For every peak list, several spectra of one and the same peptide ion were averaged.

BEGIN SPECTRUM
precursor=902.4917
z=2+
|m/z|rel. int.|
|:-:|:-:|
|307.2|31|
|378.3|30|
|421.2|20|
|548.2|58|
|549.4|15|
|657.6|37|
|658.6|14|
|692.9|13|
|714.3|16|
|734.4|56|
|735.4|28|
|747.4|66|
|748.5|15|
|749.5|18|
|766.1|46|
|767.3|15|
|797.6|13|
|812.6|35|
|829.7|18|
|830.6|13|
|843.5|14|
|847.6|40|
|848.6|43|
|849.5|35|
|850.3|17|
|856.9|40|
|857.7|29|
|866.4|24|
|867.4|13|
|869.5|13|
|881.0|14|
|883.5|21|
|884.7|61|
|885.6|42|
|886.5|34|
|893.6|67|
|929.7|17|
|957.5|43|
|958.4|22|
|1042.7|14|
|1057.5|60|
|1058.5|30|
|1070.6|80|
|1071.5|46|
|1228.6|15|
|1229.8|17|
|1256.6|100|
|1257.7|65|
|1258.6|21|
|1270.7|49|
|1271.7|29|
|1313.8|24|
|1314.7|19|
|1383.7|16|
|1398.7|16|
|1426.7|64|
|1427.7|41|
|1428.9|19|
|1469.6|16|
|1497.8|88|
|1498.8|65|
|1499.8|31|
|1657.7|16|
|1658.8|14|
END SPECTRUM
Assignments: 307.2 = y2 +C(cam)K | 378.3 = y3 +A | 548.2 = y5 +GL | 734.4 = y6 +W | 847.6 = y7 +L | 1057.5 = y9 +PI | 1270.7 = y11 +GR | 1383.7 = y12 +L | 766.1 = y13++ +F | 421.2 = b3 +C(cam)IF | 747.4 = b6 +LGR | 957.5 = b8 +PI | 1070.6 = b9 +L | 1256.6 = b10 +W | 1313.8 = b11 +G | 657.6 = b11++ | 1426.7 = b12 +L | 1497.8 = b13 +A | 749.5 = b13++ | 1657.7 = b14 +C(cam) | 829.7 = b14++ | 893.6 = prec-H2O++ | 735.4 = y6 isotope | 748.5 = b6 isotope | 958.4 = b8 isotope | 1058.5 = y9 isotope | 1071.5 = b9 isotope | 1257.7 = b10 isotope | 1271.7 = y11 isotope | 1314.7 = b11 isotope | 1427.7 = b12 isotope | 1498.8 = b13 isotope | 1658.8 = b14 isotope
Best candidate: C(cam)IFLGRPILWGLAC(cam)K (near certain, 99%)
Modifications: carbamidomethylation on C1 and carbamidomethylation on C14
Formula: C84H134N22O18S2
Source protein: 2-Hydroxyacid oxidase 2 (Hao2, Q07523)
Protein positions: 298-312

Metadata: The sample material stems from Rattus norvegicus. The peptide ions were fragmented by CID. MS2 resolution: low (0.5 m/z tolerance).